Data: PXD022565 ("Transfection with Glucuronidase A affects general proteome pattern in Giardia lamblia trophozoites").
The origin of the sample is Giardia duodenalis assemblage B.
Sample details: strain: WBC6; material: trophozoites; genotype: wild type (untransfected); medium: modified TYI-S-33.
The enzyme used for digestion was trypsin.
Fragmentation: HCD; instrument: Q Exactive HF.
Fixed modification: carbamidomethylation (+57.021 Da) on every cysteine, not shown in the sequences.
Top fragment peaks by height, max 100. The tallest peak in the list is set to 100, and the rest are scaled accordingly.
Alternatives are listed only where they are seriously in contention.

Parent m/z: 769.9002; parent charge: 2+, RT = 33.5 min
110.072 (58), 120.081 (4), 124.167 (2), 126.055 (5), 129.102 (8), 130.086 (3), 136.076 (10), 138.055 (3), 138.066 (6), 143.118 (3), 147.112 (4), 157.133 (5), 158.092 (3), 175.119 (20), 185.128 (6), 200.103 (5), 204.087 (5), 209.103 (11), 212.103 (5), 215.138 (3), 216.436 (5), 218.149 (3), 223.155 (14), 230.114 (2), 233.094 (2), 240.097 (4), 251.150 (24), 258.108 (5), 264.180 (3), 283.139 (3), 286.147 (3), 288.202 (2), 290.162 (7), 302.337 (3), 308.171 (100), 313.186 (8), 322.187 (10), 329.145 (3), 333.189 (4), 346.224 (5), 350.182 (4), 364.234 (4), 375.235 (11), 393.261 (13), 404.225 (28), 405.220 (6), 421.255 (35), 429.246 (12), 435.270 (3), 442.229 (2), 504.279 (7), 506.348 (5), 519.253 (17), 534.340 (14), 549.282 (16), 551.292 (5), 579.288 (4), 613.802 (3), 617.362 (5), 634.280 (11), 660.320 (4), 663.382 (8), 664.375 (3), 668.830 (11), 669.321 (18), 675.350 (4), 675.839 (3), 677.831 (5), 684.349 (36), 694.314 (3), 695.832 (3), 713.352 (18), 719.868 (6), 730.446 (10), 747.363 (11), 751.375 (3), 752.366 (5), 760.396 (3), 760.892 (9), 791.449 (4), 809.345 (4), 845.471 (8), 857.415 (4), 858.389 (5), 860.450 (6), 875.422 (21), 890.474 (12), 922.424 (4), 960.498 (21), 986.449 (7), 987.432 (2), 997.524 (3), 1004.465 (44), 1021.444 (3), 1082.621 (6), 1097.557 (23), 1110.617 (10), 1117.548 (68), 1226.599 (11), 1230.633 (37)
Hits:
1) IAQEHDDLLESIR 0.90
Modifications: none
Calculated monoisotopic mass: 1537.7736 Da
Explained intensity: 29%
Bond coverage: 12 of 12
Organism: Giardia duodenalis
Precursor neutral mass: 1537.786 Da
Marked peaks: 110.072 -> imm H; 1097.557 -> y9; 960.498 -> y8; 175.119 -> y1; 669.321 -> y11-NH3²⁺; 713.352 -> y12²⁺; 549.282 -> y9²⁺; 1226.599 -> y10; 668.830 -> y11-H2O²⁺; 375.235 -> y3; 730.446 -> y6; 760.892 -> prec-H2O²⁺; 313.186 -> b3; 845.471 -> y7; 504.279 -> y4; 185.128 -> b2; 677.831 -> y11²⁺; 551.292 -> a5; 157.133 -> a2; 617.362 -> y5; 922.424 -> b8; 809.345 -> b7; 579.288 -> b5; 694.314 -> b6; 329.145 -> int(AQE); 158.092 -> y1-NH3; 613.802 -> y10²⁺; 442.229 -> b4; 288.202 -> y2
Apparently also in the isolation window: VAHLLEQLDDASAR/2 at m/z 769.40, with 308.171 -> b3; 333.189 -> y3; 404.225 -> y4; 421.255 -> b4; 519.253 -> y5; 534.340 -> b5; 634.280 -> y6; 663.382 -> b6; 747.363 -> y7; 875.422 -> y8; 1004.465 -> y9; 1117.548 -> y10; 1230.633 -> y11